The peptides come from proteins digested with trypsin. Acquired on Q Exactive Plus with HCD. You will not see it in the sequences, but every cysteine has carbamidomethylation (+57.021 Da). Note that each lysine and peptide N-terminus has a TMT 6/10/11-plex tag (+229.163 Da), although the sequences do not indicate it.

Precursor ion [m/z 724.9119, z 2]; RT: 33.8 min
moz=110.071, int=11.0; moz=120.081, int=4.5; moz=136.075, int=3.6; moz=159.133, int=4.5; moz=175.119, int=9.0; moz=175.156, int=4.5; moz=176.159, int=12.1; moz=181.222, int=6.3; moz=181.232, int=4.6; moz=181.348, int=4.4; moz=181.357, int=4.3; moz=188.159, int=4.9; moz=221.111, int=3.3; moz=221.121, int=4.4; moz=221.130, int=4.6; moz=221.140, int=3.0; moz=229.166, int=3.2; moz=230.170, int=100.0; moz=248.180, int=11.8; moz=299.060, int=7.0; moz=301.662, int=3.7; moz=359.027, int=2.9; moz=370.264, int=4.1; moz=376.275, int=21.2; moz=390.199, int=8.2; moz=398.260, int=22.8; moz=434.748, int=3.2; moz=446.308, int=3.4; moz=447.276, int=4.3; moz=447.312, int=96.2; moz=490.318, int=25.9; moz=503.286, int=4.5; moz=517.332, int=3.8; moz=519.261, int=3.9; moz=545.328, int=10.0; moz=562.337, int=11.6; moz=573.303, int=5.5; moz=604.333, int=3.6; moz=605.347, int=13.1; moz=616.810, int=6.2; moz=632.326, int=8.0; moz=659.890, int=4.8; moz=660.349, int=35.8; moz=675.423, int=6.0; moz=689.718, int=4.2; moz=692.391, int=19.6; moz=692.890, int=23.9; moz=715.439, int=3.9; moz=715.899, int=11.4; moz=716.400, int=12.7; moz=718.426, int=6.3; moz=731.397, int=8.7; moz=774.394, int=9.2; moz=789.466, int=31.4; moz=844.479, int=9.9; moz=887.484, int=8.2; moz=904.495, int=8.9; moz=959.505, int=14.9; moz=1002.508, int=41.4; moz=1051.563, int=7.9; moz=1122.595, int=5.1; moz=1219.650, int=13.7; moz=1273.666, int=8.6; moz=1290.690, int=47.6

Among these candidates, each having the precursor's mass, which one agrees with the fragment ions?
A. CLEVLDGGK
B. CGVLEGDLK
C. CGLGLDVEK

A, CLEVLDGGK. In terms of matched b and y ions, the counts are 10 for A, 2 for B and 2 for C.

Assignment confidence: strong, 95%
Annotation: 376.275 [y1] | 490.318 [y3] | 605.347 [y4] | 718.426 [y5] | 390.199 [b1] | 503.286 [b2] | 632.326 [b3] | 731.397 [b4] | 844.479 [b5] | 959.505 [b6] | 604.333 [a3] | 715.899 [precursor-H2O^2] | 716.400 [precursor-NH3^2] | 230.170 [whole tag]
Probably mixed in: PAFDNIDAK, 2+, precursor 724.91. Ions: 398.260 [b2] | 447.312 [y2] | 545.328 [b3] | 562.337 [y3] | 675.423 [y4] | 774.394 [b5] | 789.466 [y5] | 887.484 [b6] | 904.495 [y6] | 1002.508 [b7] | 1051.563 [y7] | 1122.595 [y8]